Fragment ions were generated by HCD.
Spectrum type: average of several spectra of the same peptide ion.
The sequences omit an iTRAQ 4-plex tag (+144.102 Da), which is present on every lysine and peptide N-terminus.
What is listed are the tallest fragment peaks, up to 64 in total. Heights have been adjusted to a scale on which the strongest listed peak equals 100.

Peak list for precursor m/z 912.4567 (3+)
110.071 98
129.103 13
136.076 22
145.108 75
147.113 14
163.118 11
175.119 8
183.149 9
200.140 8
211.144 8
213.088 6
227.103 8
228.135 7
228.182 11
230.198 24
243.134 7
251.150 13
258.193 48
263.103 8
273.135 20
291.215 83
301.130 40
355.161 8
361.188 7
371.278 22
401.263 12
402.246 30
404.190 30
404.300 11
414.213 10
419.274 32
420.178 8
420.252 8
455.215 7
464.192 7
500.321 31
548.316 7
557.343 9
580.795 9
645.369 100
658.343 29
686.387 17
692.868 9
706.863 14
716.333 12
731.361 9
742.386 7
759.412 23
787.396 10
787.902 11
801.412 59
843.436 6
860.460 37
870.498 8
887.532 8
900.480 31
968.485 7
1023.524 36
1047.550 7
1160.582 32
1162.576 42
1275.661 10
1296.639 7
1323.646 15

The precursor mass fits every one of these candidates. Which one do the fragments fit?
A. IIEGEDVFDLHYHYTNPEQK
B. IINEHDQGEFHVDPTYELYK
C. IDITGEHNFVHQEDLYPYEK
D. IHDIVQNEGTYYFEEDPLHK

A
The matched b and y ions number 22 for A, 3 for B, 4 for C and 2 for D.

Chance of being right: 0.99
Marked peaks: y1 = 291.22, y2 = 419.27, y3 = 548.32, y4 = 645.37, y5 = 759.41, y6 = 860.46, y7 = 1023.52, y8 = 1160.58, y8^2 = 580.80, y9 = 1323.65, y11^2 = 787.40, b1 = 258.19, b2 = 371.28, b3 = 500.32, b4 = 557.34, b5 = 686.39, b6 = 801.41, b7 = 900.48, b8 = 1047.55, b9 = 1162.58, b10 = 1275.66, b11^2 = 706.86, y2-H2O = 401.26, y2-NH3 = 402.25, y5-NH3 = 742.39, y6-NH3 = 843.44, a1 = 230.20, int PE = 227.10, int IE = 243.13, int LH = 251.15, int FD = 263.10, int HY-CO = 273.14, int HY = 301.13, int PEQ = 355.16, int LHY = 414.21, int YHY = 464.19, Imm-H = 110.07, Imm-Y = 136.08, intact tag = 145.11, y11^2+i = 787.90